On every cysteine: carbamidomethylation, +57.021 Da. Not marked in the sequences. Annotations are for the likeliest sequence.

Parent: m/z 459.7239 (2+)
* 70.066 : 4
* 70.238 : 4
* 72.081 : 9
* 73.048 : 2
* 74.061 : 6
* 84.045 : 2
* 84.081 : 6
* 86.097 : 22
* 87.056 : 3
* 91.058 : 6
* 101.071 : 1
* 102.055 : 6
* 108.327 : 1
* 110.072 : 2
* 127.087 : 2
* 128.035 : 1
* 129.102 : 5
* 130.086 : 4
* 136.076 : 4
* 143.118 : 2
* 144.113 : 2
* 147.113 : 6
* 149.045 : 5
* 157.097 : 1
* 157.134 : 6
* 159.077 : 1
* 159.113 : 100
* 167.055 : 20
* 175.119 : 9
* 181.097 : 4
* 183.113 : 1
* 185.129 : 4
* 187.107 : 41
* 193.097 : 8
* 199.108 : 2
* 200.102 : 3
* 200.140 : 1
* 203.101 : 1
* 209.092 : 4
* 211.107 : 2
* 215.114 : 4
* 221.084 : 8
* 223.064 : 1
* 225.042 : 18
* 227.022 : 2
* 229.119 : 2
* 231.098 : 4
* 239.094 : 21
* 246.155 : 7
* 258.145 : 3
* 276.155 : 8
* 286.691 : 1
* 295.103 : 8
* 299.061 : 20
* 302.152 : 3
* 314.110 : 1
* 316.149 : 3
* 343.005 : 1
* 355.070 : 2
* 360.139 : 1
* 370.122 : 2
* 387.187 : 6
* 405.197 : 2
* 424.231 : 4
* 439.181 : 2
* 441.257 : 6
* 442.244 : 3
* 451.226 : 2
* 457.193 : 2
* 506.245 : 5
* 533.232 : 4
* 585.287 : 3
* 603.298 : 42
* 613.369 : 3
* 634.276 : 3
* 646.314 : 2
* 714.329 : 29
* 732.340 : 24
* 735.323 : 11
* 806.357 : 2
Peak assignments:
ion	m/z
y1	147.113
y2	276.155
y3	405.197
y4	506.245
y5	603.298
y5^2	302.152
y6	732.340
b2	187.107
b3	316.149
y1-H2O	129.102
y1-NH3	130.086
y2-H2O	258.145
y3-H2O	387.187
y5-H2O	585.287
y6-H2O	714.329
a2	159.113
int PT-H2O	181.097
int PT	199.108
int TE-CO	203.101
int VE-H2O	211.107
int VE	229.119
int TE	231.098
int TEE	360.139
int EPTE	457.193
immonium P	70.066
immonium V	72.081
immonium T	74.061
immonium E-H2O	84.045
immonium K-NH3	84.081
immonium E	102.055
Call: SVEPTEEK
Conf.: high
Modified residues: none
Calculated mass: 917.4342 Da
Mass error: -1.0 ppm
Matched intensity: 57%
Bonds covered: 6 of 7

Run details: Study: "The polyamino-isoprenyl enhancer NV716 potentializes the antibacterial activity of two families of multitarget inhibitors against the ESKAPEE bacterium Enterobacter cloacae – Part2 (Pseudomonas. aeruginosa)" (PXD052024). Taxon: Pseudomonas aeruginosa BWHPSA046. The sample: strain: PAO1; material: total cell lysate; extract: streptavidin enrichment of desthiobiotin-clicked proteins. Digestion enzyme: trypsin. The instrument was Q Exactive Plus. Multiply charged fragments may be listed at their singly charged m/z, since the data were charge-deconvoluted.